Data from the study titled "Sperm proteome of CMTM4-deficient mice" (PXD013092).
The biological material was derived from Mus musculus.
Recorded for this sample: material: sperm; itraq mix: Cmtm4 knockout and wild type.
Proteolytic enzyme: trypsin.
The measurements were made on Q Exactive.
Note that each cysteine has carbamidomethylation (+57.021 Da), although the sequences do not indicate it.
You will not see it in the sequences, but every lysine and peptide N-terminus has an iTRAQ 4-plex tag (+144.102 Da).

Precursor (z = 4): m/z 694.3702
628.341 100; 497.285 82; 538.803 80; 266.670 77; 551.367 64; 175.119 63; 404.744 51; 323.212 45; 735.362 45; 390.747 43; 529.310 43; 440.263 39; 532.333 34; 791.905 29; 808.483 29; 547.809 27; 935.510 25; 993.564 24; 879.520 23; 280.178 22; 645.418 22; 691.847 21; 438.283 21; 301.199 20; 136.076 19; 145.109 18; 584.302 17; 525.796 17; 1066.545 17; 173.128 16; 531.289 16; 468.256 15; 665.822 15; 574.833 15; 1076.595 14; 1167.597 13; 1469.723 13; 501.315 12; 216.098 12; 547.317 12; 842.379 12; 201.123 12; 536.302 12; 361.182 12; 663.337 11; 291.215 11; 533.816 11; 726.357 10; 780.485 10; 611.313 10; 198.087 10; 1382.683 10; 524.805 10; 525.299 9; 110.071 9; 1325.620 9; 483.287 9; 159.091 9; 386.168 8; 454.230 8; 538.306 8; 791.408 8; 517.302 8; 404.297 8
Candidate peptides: no confident match
Observed mass: 2773.452 Da